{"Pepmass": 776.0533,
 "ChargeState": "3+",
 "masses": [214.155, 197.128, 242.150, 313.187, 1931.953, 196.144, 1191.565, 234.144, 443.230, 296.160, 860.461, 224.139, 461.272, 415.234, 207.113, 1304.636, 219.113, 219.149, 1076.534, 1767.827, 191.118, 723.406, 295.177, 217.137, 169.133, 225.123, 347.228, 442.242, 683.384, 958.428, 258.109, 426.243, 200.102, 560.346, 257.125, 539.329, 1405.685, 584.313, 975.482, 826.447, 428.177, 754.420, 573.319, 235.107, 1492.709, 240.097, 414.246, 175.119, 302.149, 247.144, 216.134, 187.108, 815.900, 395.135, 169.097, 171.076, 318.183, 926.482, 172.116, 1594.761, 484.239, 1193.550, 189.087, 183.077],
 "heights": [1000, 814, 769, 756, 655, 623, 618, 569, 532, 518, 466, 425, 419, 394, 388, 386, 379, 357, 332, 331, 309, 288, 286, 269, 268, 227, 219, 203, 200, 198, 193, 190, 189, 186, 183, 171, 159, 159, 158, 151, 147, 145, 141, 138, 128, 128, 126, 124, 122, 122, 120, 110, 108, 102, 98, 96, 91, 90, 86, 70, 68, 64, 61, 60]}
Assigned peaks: a2 (214.155), b2 (242.150), b3 (313.187), y10 (1191.565), y2 (234.144), b4-NH3 (443.230), b3-NH3 (296.160), y7 (860.461), b2-H2O (224.139), y4 (461.272), y11 (1304.636), int AF (219.113), int FV-CO (219.149), y9 (1076.534), y16 (1767.827), int AF-CO (191.118), y6 (723.406), b3-H2O (295.177), b2-NH3 (225.123), y3 (347.228), b4-H2O (442.242), y5 (560.346), y12 (1405.685), y8 (975.482), y13 (1492.709), int FV (247.144), y2-H2O (216.134), int VS (187.108), int VS-H2O (169.097), int ST-H2O (171.076), int AFV (318.183), int ST (189.087)
Top hit: QLAFVSSTSTIDTDHYVNLSK
Confidence in the match: almost certain, 99%
Could also be: none found
Modifications: none | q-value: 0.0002 | Order not fixed by the main ion series: Q1-L2, F4-V5, S6-T8, S20-K21

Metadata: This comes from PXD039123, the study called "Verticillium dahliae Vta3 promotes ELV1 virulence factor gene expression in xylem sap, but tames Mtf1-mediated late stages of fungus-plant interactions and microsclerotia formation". Taxonomy: Verticillium dahliae JR2. Experimental condition: strain: JR2; material: mycelium; medium: potato dextrose medium; time: 5 days growth; extract: GFP-Trap pull-down eluate. Proteins were subjected to digestion with trypsin. Instrument used: Q Exactive HF. Charge deconvolution was applied to those fragments whose charge was readable.